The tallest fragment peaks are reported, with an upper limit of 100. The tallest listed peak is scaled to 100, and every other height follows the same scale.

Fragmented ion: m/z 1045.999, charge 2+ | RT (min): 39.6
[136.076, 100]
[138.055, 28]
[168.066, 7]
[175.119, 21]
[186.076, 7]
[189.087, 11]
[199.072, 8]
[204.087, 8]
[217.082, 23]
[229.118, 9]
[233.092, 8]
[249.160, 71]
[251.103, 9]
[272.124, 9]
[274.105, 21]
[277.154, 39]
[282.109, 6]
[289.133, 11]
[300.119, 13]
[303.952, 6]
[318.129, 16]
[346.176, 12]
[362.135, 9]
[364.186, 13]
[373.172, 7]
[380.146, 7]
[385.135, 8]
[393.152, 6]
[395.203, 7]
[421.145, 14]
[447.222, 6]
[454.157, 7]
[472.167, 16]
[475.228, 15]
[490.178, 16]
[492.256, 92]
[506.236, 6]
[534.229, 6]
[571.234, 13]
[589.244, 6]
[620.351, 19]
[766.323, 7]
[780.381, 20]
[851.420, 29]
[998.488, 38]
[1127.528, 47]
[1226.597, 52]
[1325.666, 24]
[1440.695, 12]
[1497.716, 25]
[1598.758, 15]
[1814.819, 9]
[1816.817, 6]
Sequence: LYSETGDVVEFAC(+57.02)KPGYR
Probability correct: 0.99
Other contenders: nothing close
PTMs: carbamidomethylation on C13
Elemental formula: C93H139N23O30S
Calculated monoisotopic mass: 2089.9779 Da
Backbone bonds with an ion: 15 of 17
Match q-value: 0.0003
Order not fixed by the main ion series: L1-Y2, G16-Y17
Fragment assignments: 136.08 = Imm-Y, 175.12 = y1, 189.09 = int(SE-CO), 199.07 = int(SE-H2O), 217.08 = int(SE), 229.12 = int(VE), 233.09 = int(YS-H2O), 249.16 = a2, 251.10 = int(YS), 272.12 = int(GDV), 274.11 = int(TGD), 277.15 = b2, 289.13 = int(C(+57.02)K), 300.12 = int(SET-H2O), 318.13 = int(SET), 346.18 = b3-H2O, 362.14 = int(YSE-H2O), 364.19 = b3, 373.17 = int(TGDV), 380.15 = int(YSE), 395.20 = y3, 447.22 = int(VEFA), 492.26 = y4, 620.35 = y5, 766.32 = b7, 780.38 = y6, 851.42 = y7, 998.49 = y8, 1127.53 = y9, 1226.60 = y10, 1325.67 = y11, 1440.70 = y12, 1497.72 = y13, 1598.76 = y14

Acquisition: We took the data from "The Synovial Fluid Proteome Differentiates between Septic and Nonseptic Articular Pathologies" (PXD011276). The sample originates from Equus caballus. The sample: material: synovial fluid; health: osteochondrosis; extract: ProteoMiner low-abundance protein enrichment, on-bead tryptic digest. Digested with trypsin. Instrument: Q Exactive.